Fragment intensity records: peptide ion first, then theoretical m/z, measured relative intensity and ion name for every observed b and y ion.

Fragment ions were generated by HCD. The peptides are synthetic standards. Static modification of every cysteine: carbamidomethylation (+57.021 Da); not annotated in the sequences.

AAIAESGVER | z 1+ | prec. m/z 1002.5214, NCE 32
peak 175.119 / 95 y1
peak 256.166 / 24 b3
peak 304.162 / 9 y2
peak 327.203 / 22 b4
peak 456.245 / 12 b5
peak 460.251 / 9 y4
peak 547.283 / 100 y5
peak 600.299 / 16 b7
peak 699.367 / 14 b8

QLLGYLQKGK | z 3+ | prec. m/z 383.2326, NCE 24
peak 147.113 / 2 y1
peak 166.618 / 1 y3++
peak 204.134 / 6 y2
peak 230.648 / 2 y4++
peak 242.150 / 5 b2
peak 287.190 / 12 y5++
peak 332.229 / 11 y3
peak 355.234 / 1 b3
peak 368.721 / 15 y6++
peak 397.232 / 100 y7++
peak 412.255 / 1 b4
peak 453.774 / 66 y8++
peak 460.288 / 23 y4
peak 472.782 / 1 b8++
peak 501.293 / 6 b9++
peak 510.316 / 5 y9++
peak 573.372 / 19 y5
peak 575.319 / 2 b5
peak 688.403 / 1 b6
peak 736.435 / 3 y6
peak 793.457 / 9 y7
peak 906.541 / 1 y8

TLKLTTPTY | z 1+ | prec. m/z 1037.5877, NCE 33
peak 182.081 / 6 y1
peak 215.139 / 15 b2
peak 283.129 / 12 y2
peak 343.234 / 40 b3
peak 380.182 / 76 y3
peak 456.318 / 100 b4
peak 481.229 / 31 y4
peak 557.366 / 43 b5
peak 658.413 / 91 b6
peak 695.361 / 4 y6
peak 823.456 / 22 y7
peak 856.514 / 3 b8

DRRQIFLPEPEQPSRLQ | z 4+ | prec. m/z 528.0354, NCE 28
peak 147.076 / 3 y1
peak 260.160 / 1 y2
peak 300.677 / 14 y5++
peak 342.866 / 2 b8+++
peak 364.706 / 1 y6++
peak 385.880 / 1 b9+++
peak 408.727 / 1 b6++
peak 416.262 / 1 y3
peak 418.231 / 1 b10+++
peak 461.246 / 1 b11+++
peak 465.269 / 18 b7++
peak 477.754 / 3 y8++
peak 503.294 / 3 y4
peak 503.932 / 1 b12+++
peak 513.796 / 1 b8++
peak 578.317 / 100 b9++
peak 600.346 / 57 y5
peak 617.327 / 1 b15+++
peak 626.844 / 2 b10++
peak 655.022 / 1 b16+++
peak 669.379 / 1 b5
peak 691.365 / 40 b11++
peak 728.405 / 8 y6
peak 755.394 / 9 b12++
peak 857.448 / 1 y7
peak 954.500 / 1 y8